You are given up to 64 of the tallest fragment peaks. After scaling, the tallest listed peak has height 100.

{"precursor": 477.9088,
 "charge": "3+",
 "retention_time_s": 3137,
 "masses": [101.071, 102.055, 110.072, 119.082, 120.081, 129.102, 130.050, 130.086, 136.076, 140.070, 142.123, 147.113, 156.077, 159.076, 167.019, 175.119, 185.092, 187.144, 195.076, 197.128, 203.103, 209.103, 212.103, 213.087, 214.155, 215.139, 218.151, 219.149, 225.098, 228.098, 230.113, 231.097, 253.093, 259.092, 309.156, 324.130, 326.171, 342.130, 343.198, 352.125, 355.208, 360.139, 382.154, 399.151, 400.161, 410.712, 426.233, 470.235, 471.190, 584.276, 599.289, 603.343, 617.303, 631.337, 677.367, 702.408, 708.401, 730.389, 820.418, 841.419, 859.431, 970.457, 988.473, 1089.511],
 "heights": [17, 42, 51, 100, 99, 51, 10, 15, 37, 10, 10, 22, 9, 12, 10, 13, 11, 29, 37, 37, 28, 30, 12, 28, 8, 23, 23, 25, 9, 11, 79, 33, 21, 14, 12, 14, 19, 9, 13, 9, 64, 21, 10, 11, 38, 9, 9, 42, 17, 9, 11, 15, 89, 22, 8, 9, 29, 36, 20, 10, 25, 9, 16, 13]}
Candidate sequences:
  TQLTEEIFDHAK - confident
Monoisotopic mass: 1430.7042 Da
Explained intensity: 70%
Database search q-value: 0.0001
Precursor neutral mass: 1430.705 Da
Order not shown by the fragments: T1-Q2
Fragment ions:
ion	m/z
y1	147.113
y2	218.151
y3	355.208
y4	470.235
y5	617.303
y5(2+)	309.156
y6	730.389
y7	859.431
y8	988.473
y9	1089.511
b2	230.113
b3	343.198
y1-H2O	129.102
y1-NH3	130.086
y5-H2O	599.289
y7-H2O	841.419
y8-H2O	970.457
b2-H2O	212.103
b2-NH3	213.087
b3-NH3	326.171
b4-H2O	426.233
int LT-CO	187.144
int LT-H2O	197.128
int TE-CO	203.103
int HA	209.103
int LT	215.139
int DH-CO	225.098
int TE	231.097
int DH	253.093
int EE	259.092
int DHA	324.130
int TEE-H2O	342.130
int TEE	360.139
int FDH	400.161
imm Q	101.071
imm E	102.055
imm H	110.072
imm F	120.081

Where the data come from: Proteins were proteolysed with trypsin. Spectra were acquired by HCD fragmentation; the instrument was Q Exactive.